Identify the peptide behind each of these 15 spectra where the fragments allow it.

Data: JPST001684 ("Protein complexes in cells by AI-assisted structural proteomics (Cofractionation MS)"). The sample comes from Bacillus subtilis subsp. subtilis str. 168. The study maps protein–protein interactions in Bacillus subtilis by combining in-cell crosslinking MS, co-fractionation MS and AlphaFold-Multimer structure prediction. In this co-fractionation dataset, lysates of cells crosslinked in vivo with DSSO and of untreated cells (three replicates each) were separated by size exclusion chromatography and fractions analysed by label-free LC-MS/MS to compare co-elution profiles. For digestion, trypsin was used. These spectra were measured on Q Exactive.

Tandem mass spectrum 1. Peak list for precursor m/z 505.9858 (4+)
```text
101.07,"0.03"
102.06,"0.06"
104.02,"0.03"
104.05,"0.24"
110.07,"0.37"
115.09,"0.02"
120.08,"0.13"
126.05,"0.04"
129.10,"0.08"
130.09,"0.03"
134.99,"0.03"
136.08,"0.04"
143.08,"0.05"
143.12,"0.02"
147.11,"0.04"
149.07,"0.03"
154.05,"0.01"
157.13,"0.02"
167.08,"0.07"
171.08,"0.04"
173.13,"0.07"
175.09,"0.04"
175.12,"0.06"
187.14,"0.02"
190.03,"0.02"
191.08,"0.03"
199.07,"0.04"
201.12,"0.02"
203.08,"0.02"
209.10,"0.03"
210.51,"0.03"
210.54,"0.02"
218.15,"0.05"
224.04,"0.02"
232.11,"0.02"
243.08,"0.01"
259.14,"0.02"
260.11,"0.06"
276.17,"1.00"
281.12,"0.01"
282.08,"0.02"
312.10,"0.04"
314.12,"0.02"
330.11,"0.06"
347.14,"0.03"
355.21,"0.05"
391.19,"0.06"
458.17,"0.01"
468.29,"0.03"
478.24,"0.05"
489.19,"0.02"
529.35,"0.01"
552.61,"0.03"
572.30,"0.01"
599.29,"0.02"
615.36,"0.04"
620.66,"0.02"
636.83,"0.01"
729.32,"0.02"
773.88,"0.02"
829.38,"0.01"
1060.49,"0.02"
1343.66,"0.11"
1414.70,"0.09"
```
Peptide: ESMQMAAEREGADFLHAK (99%)
Molecular formula: C84H133N25O29S2
Fragment ions: 101.07 Imm-Q, 102.06 a1, 104.05 Imm-M, 110.07 Imm-H, 120.08 Imm-F, 129.10 y1-H2O, 130.09 y1-NH3, 147.11 y1, 199.07 b2-H2O, 201.12 y2-NH3, 218.15 y2, 330.11 b3-H2O, 347.14 int. SMQ, 355.21 y3, 458.17 b4-H2O, 468.29 y4, 572.30 y10++, 615.36 y5, 1343.66 y12, 1414.70 y13

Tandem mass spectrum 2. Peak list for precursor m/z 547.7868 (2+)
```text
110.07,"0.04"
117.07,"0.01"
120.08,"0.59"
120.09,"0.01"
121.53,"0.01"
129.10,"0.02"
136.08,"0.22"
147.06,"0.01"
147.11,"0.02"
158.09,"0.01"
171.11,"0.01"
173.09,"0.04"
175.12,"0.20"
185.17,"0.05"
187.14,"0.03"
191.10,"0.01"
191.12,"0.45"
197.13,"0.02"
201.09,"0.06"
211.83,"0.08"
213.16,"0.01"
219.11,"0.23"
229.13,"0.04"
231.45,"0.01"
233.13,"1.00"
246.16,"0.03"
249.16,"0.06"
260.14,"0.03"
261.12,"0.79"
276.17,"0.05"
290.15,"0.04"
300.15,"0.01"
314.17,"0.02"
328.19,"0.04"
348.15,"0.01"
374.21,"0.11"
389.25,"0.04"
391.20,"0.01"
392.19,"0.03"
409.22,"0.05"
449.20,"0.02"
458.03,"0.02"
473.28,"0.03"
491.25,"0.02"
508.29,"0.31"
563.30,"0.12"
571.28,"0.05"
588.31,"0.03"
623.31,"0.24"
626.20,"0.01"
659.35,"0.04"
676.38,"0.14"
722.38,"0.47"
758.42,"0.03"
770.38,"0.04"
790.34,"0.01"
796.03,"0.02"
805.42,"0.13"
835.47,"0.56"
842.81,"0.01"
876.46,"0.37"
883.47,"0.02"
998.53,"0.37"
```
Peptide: AFAELC[+71.0371]ITR (90%)
Fragment ions: 120.08 Imm-F, 158.09 y1-NH3, 175.12 y1, 191.12 a2, 219.11 b2, 276.17 y2, 290.15 b3, 314.17 int. AEL, 348.15 int. FAE, 389.25 y3, 563.30 y4, 659.35 y5-NH3, 676.38 y5, 805.42 y6, 876.46 y7

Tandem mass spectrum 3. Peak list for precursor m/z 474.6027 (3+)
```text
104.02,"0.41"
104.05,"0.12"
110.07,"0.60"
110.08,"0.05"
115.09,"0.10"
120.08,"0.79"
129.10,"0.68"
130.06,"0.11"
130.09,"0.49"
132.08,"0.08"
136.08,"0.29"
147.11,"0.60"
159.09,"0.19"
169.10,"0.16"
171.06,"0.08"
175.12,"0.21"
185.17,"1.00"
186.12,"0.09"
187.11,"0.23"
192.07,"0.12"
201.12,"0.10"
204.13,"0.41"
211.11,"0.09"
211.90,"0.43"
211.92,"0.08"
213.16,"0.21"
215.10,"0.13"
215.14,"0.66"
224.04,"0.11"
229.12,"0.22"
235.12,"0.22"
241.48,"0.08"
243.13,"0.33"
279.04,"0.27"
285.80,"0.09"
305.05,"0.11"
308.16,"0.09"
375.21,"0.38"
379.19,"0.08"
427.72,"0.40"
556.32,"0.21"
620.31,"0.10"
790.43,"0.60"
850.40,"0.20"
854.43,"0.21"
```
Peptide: LVELLPHAM(ox)NLR (90%)
Molecular formula: C63H108N18O17S
Fragment ions: 104.05 Imm-M, 110.07 Imm-H, 175.12 y1, 185.17 a2, 213.16 b2, 379.19 y6++, 427.72 y7++, 556.32 y5-CH4SO, 620.31 y5, 790.43 y7-CH4SO, 854.43 y7

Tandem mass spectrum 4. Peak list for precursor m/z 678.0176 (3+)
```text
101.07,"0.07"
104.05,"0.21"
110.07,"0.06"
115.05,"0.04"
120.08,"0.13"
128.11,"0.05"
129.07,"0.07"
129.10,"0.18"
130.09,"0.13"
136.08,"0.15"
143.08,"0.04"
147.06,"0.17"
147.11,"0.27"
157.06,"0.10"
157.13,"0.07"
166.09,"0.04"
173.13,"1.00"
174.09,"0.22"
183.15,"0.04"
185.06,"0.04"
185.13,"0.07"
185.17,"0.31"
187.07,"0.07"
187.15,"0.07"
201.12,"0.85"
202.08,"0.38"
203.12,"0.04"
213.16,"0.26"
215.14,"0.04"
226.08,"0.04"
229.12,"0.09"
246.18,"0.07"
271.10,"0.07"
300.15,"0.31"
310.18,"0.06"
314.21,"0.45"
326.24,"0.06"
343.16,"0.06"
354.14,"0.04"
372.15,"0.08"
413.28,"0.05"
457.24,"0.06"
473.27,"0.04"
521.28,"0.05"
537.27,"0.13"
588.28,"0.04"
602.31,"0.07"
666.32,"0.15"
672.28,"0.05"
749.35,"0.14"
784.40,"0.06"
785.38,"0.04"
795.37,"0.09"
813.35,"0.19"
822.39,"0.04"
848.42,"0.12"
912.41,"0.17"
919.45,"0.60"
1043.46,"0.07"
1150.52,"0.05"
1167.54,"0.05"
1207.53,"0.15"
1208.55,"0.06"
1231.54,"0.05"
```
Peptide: TVLVIADLGGC[+71.0371]PPHMFYK (90%)
Fragment ions: 104.05 Imm-M, 110.07 Imm-H, 115.05 int. GG, 120.08 Imm-F, 129.10 y1-H2O, 130.09 y1-NH3, 136.08 Imm-Y, 147.11 y1, 157.13 int. IA-CO, 173.13 a2, 185.13 int. IA, 185.17 int. VL-CO, 187.07 int. AD, 201.12 b2, 213.16 int. VL, 229.12 int. DL, 300.15 int. IAD, 310.18 y2, 314.21 b3, 326.24 int. LVI, 413.28 b4, 457.24 y3, 588.28 y4, 822.39 y6, 919.45 y7, 1150.52 y9, 1207.53 y10

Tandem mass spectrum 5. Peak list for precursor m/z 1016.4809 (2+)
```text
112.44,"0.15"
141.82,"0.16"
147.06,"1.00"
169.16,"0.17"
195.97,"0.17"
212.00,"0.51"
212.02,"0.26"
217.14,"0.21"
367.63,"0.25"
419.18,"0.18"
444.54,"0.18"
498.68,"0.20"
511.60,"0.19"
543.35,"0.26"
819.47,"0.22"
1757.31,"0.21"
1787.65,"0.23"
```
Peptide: MLC[+71.0371]C[+71.0371]STFLGDFEPVSIK (60%)
Fragment ions: 217.14 a2, 419.18 b3, 543.35 y5, 819.47 y7

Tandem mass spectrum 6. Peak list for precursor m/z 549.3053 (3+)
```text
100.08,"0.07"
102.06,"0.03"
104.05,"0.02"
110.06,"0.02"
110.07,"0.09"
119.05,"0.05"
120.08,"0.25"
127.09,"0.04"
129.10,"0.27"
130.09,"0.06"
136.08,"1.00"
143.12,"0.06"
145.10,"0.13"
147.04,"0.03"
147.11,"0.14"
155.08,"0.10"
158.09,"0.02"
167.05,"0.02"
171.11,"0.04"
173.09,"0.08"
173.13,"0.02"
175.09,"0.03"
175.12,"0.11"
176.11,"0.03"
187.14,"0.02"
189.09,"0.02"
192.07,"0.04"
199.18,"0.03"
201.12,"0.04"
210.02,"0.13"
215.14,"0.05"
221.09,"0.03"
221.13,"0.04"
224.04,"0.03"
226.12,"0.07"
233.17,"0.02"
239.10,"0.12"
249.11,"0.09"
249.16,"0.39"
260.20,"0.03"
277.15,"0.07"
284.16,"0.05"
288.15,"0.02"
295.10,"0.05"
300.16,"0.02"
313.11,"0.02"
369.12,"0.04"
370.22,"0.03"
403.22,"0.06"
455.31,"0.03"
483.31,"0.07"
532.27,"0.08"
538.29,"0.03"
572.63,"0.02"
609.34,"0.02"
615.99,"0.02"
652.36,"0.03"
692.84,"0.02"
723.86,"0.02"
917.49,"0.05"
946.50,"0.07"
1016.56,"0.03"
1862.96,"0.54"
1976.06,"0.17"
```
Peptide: ATAVSSIVDADKDLIK (90%)
Molecular formula: C71H124N18O26
Fragment ions: 129.10 y1-H2O, 130.09 y1-NH3, 145.10 a2, 147.11 y1, 155.08 b2-H2O, 173.09 b2, 187.14 y3++, 226.12 b3-H2O, 260.20 y2, 652.36 y12++, 917.49 y8, 1016.56 y9

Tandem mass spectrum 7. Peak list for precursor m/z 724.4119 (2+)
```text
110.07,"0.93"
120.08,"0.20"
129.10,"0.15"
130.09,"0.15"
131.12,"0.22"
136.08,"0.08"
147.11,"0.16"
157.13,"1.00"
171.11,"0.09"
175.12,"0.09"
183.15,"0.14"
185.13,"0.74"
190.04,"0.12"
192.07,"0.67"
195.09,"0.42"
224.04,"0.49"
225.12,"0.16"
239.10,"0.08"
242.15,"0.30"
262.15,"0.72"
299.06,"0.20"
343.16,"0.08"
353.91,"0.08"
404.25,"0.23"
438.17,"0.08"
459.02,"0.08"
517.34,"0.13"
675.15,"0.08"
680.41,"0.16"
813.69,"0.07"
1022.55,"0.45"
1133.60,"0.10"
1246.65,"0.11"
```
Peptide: AILQNEVYIGTVK (99%)
Molecular formula: C66H110N16O20
Fragment ions: 129.10 y1-H2O, 130.09 y1-NH3, 136.08 Imm-Y, 147.11 y1, 157.13 a2, 185.13 b2, 404.25 y4, 517.34 y5, 680.41 y6, 1022.55 y9, 1133.60 y10-NH3, 1246.65 y11-NH3

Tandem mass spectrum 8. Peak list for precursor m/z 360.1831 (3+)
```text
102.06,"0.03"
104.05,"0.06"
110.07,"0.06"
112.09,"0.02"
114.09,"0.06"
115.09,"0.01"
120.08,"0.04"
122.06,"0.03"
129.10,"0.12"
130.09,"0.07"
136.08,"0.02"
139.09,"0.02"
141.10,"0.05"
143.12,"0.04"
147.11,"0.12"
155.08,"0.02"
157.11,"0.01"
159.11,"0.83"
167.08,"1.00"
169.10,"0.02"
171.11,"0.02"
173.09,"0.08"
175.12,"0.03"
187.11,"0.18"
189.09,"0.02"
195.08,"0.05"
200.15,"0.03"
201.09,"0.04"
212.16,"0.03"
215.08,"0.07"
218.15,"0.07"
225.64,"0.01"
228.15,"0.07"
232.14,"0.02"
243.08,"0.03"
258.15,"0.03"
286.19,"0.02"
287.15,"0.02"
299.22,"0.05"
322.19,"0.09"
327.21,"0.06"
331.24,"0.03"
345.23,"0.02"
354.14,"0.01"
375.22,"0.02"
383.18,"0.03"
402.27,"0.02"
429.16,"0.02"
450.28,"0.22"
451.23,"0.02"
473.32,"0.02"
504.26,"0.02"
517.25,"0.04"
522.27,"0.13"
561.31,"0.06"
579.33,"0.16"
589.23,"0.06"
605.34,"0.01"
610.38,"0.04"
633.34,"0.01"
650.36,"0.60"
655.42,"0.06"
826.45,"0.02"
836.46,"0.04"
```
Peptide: EDVPMGKFR (70%)
Fragment ions: 102.06 a1, 104.05 Imm-M, 112.09 Imm-R-NH3, 120.08 Imm-F, 157.11 y1-H2O, 175.12 y1, 225.64 y3++, 322.19 y2, 450.28 y3

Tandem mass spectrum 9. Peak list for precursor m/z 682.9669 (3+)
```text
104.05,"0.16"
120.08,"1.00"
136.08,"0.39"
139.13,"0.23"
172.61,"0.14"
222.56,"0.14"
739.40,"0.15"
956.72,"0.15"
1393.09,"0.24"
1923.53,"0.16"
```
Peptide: QWNDQQFDDMYQSLTK (60%)
Fragment ions: 104.05 Imm-M, 120.08 Imm-F, 136.08 Imm-Y, 739.40 y6

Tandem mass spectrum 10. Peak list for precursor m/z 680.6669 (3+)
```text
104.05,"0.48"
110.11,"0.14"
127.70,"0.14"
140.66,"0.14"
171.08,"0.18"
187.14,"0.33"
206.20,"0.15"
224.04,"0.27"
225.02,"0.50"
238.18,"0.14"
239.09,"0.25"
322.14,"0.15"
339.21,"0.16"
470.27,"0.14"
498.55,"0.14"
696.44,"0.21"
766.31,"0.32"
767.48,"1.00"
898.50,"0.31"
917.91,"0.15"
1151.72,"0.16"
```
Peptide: VRDVILAMTSSTDSQM(ox)NR (90%)
Molecular formula: C81H142N26O31S2
Fragment ions: 104.05 Imm-M, 470.27 b4, 696.44 b6, 766.31 y6, 767.48 b7, 898.50 b8

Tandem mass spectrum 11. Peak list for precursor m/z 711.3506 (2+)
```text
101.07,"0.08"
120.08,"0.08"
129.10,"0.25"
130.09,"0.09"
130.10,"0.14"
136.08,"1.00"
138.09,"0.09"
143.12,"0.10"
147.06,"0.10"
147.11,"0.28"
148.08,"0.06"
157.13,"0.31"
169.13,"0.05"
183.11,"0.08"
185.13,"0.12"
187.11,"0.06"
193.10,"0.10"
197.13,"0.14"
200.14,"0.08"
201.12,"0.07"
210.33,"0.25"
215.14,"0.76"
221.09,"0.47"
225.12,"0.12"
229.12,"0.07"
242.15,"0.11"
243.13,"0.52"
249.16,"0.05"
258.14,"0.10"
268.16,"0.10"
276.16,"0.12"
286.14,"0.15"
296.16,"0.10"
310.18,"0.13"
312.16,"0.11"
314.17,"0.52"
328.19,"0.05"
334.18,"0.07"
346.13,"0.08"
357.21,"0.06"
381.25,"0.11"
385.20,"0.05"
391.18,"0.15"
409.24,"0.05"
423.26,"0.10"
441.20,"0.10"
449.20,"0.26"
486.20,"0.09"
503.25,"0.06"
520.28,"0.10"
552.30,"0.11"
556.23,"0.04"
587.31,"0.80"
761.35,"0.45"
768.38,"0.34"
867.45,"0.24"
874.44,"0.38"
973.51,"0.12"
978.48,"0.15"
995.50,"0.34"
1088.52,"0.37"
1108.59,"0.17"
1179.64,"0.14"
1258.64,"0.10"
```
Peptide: YGLDVLC[+71.0371]PVDEK (90%)
Fragment ions: 129.10 y1-H2O, 130.09 y1-NH3, 136.08 Imm-Y, 147.11 y1, 169.13 int. PV-CO, 193.10 a2, 197.13 int. PV, 201.12 int. LD-CO, 221.09 b2, 229.12 int. LD, 258.14 y2-H2O, 276.16 y2, 286.14 int. GLD, 312.16 int. PVD, 328.19 int. LDV, 334.18 b3, 391.18 y3, 441.20 int. PVDE, 449.20 b4, 486.20 int. C[+71.0371]PVD, 587.31 y5, 761.35 y6, 874.44 y7, 973.51 y8, 1088.52 y9, 1258.64 y11

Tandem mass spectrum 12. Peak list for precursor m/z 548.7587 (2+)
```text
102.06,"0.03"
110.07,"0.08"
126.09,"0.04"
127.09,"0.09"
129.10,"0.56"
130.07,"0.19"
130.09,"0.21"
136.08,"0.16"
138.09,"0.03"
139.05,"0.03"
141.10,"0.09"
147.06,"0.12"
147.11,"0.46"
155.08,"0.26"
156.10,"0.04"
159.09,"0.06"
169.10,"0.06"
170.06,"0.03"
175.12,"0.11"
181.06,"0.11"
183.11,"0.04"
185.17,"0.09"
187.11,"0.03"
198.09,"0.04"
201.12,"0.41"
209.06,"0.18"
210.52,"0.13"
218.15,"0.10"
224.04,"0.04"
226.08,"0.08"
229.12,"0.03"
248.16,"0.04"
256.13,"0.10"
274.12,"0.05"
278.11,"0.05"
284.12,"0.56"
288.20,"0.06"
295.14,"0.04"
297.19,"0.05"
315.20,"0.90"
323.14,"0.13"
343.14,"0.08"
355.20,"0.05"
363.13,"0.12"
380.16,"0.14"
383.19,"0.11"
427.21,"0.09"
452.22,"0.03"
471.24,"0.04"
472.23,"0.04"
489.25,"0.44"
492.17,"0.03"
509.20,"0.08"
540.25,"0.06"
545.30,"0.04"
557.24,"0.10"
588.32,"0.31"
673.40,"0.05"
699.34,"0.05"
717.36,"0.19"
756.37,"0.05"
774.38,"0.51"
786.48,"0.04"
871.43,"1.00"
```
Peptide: [-17.0265]-QNPGEVC[+71.0371]PAK (90%)
Fragment ions: 102.06 Imm-E, 127.09 int. PG-CO, 129.10 y1-H2O, 130.09 y1-NH3, 141.10 int. PA-CO, 147.11 y1, 155.08 int. PG, 169.10 int. PA, 198.09 a2, 201.12 y2-NH3, 209.06 b2-NH3, 218.15 y2, 226.08 b2, 229.12 int. EV, 274.12 int. VC[+71.0371], 284.12 int. PGE, 295.14 a3, 297.19 y3-H2O, 315.20 y3, 323.14 b3, 343.14 int. C[+71.0371]PA, 363.13 b4-NH3, 380.16 b4, 383.19 int. PGEV, 427.21 y8-H2O++, 471.24 y4-H2O, 472.23 y4-NH3, 489.25 y4, 492.17 b5-NH3, 509.20 b5, 540.25 prec-NH3++, 557.24 int. PGEVC[+71.0371], 588.32 y5, 717.36 y6, 756.37 y7-H2O, 774.38 y7, 871.43 y8

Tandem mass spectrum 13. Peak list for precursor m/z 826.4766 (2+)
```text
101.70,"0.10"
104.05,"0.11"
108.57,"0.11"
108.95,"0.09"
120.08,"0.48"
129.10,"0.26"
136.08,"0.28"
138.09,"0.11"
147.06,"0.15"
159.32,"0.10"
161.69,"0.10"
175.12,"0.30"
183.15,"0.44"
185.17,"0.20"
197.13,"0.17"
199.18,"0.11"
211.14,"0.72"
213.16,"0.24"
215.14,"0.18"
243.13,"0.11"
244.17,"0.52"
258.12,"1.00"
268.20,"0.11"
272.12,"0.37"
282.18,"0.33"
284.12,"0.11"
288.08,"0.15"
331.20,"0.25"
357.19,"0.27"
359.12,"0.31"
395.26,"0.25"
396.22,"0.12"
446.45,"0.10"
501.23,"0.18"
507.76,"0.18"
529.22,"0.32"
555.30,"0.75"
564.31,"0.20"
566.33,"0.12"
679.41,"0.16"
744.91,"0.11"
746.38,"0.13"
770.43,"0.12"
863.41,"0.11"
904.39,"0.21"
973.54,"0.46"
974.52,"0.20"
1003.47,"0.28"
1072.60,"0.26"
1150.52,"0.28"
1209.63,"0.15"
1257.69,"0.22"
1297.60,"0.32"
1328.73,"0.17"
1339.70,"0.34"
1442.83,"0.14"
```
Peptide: IPLANAVIELC[+71.0371]LSPK (90%)
Fragment ions: 129.10 y1-H2O, 183.15 a2, 211.14 b2, 244.17 y2, 282.18 int. PLA, 331.20 y3, 395.26 b4, 396.22 int. PLAN, 566.33 int. PLANAV, 679.41 b7, 973.54 y8, 1072.60 y9, 1257.69 y11, 1328.73 y12

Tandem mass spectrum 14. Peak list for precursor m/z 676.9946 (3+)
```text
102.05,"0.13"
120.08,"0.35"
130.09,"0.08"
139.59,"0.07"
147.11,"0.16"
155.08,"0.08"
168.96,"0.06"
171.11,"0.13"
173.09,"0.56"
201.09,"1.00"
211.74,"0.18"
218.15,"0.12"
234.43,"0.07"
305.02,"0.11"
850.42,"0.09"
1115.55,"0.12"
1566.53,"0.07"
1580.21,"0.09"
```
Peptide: AELPEGM(ox)AVHQVFEEQAK (90%)
Molecular formula: C88H137N23O30S
Fragment ions: 102.05 Imm-E, 120.08 Imm-F, 130.09 y1-NH3, 147.11 y1, 171.11 int. AV, 173.09 a2, 201.09 b2, 218.15 y2, 850.42 y7, 1115.55 y9

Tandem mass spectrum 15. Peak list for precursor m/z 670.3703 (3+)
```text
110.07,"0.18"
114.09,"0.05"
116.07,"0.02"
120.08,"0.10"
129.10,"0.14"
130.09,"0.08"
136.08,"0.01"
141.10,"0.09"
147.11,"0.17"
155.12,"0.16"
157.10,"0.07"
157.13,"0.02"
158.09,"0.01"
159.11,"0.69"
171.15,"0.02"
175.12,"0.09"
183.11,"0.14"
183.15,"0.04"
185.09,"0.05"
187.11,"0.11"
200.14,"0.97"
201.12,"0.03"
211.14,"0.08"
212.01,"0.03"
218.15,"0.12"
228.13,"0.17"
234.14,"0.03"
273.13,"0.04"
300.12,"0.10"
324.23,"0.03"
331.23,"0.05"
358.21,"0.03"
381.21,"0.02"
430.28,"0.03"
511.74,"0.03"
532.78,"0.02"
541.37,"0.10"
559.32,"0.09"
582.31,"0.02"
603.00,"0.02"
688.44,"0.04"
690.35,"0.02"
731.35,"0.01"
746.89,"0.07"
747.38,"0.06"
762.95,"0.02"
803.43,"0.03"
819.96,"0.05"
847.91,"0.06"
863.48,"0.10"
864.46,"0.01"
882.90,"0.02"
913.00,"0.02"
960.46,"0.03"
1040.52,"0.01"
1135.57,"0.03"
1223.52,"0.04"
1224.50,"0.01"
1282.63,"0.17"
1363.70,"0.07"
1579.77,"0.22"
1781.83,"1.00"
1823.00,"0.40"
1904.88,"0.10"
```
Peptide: SVPSDFQRPGHIFPLIAK (90%)
Molecular formula: C94H145N25O24
Fragment ions: 110.07 Imm-H, 120.08 Imm-F, 129.10 y1-H2O, 130.09 y1-NH3, 147.11 y1, 159.11 a2, 187.11 b2, 200.14 y2-H2O, 201.12 y2-NH3, 218.15 y2, 324.23 int. PLI, 331.23 y3, 358.21 int. IFP, 541.37 y5, 688.44 y6, 731.35 int. PSDFQR, 819.96 y14++, 863.48 y15++, 1823.00 y16